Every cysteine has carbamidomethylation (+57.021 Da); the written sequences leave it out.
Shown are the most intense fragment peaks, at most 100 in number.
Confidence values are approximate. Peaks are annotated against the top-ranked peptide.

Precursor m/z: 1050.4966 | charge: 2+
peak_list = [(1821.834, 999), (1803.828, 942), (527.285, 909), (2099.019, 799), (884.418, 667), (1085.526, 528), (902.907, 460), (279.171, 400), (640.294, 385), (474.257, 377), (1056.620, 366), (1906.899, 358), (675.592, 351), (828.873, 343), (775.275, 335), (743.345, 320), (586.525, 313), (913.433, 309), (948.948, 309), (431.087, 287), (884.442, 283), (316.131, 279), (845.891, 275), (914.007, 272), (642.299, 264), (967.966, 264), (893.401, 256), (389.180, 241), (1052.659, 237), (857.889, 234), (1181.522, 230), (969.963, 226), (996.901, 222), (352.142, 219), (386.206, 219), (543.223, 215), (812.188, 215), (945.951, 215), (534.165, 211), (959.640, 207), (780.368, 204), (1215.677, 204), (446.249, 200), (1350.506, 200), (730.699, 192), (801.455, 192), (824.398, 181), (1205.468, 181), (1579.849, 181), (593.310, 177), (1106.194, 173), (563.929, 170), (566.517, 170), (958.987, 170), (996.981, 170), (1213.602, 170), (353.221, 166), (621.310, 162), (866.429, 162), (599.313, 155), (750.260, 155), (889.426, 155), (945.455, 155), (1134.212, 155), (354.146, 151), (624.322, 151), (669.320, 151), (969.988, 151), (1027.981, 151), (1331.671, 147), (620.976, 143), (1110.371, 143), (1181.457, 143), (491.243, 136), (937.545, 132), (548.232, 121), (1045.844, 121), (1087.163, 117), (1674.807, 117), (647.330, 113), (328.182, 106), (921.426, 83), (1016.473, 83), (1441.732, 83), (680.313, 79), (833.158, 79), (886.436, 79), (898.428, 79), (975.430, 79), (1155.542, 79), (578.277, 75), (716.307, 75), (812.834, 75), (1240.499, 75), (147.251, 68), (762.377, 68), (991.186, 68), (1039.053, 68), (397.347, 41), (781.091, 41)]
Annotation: y2 +LF at 279.171; y9 at 1085.526; b5 at 527.285; b8 +DEL at 884.442; b16 at 1821.834; b17²⁺ +L at 967.966; y16-NH3²⁺ at 948.948; b8-H2O at 866.429; b15-H2O²⁺ at 828.873; b16-H2O at 1803.828; b16-NH3²⁺ at 902.907
Rank 1: DAQVLDELMGERTDTFLF (confidence 45%)
Measured neutral mass: 2098.979 Da

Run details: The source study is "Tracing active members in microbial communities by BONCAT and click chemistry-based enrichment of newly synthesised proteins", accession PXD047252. Species listed for the study: Saccharomyces cerevisiae and Escherichia coli str. K-12 substr. W3110. Ball-mill lysis, acetone or methanol/chloroform protein extraction, click-chemistry biotin tagging, enrichment on amino acid-blocked streptavidin beads with DTT elution, FASP tryptic digestion; nanoLC timsTOF Pro in PASEF mode. Sample details: extract: newly synthesised protein eluate (amino acid-blocked streptavidin beads). Peptides were produced with trypsin as the protease. What were the spectra measured on? Bruker Daltonics timsTOF series.